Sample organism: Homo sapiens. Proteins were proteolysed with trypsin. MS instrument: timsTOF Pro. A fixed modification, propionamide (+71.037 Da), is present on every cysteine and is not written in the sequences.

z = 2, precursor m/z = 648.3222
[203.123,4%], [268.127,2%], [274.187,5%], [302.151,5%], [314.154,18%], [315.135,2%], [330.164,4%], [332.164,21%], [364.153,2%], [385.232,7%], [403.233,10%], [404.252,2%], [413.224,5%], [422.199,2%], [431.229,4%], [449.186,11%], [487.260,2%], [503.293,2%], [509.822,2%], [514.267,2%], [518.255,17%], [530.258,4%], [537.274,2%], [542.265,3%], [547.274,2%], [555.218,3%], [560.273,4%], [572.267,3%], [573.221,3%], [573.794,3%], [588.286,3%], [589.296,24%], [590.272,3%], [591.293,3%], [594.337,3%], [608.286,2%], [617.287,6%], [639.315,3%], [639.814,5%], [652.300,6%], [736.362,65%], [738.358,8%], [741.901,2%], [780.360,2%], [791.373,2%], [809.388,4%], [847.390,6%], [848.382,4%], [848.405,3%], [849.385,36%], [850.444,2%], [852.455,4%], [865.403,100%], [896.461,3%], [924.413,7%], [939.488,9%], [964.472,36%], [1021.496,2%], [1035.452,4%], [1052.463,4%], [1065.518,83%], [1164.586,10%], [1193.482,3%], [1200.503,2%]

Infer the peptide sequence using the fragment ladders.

The precursor m/z of 648.3222 at charge 2+ translates to a neutral mass of 1294.630 Da.

Starting from water plus a proton (19.018), the y series reads from the C-terminus:
y2 274.187: +255.169 = a gap that fits R + V (order open)
y3 403.233: +129.046 = E
y4 518.255: +115.022 = D
y5 589.296: +71.041 = A
y6 736.362: +147.066 = F
y7 865.403: +129.041 = E
y8 964.472: +99.069 = V
y9 1065.518: +101.046 = T
y10 1164.586: +99.068 = V
Beyond the last y ion, up to the whole peptide (MH+): 131.05 = M

Here is the b series, read from the N-terminus and starting from a proton (1.007):
b? 332.164: +331.157 = an unresolved gap
b? 431.229: +99.065 = V
b? 560.273: +129.044 = E

Result: MVTVEFADE<255.169>, incomplete where a mass is shown.

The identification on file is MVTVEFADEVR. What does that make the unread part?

255.169 Da is VR, whose residues add up to 255.170.
Calculated mass 1294.623 Da; observed 1294.630 Da.

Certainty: high, 99%
Peak identities:
* 203.12 = a2
* 274.19 = y2
* 314.15 = b3-18
* 330.16 = TVE internal
* 332.16 = b3
* 403.23 = y3
* 413.22 = b4-18
* 431.23 = b4
* 518.26 = y4
* 542.27 = b5-18
* 560.27 = b5
* 572.27 = y5-17
* 573.79 = y10-18(2+)
* 589.30 = y5
* 639.32 = p-18(2+)
* 736.36 = y6
* 847.39 = y7-18
* 848.38 = y7-17
* 865.40 = y7
* 964.47 = y8
* 1065.52 = y9
* 1164.59 = y10